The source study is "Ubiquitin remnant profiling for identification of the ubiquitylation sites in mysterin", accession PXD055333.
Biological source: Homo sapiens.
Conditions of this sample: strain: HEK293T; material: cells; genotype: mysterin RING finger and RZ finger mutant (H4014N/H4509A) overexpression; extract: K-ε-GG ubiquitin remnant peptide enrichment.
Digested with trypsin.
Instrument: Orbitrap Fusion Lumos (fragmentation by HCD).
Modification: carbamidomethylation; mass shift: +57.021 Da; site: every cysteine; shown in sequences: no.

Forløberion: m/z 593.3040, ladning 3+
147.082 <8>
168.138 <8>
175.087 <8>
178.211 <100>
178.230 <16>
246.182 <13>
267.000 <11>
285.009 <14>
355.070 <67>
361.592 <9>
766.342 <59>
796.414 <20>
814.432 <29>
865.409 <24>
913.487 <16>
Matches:
- MLHFLTAVVGSTCDVK: 0.90
Modified residues: only the fixed ones
Assigned peaks:
246.182 y2
766.342 y7
796.414 b7-H2O
814.432 b7
865.409 y8
913.487 b8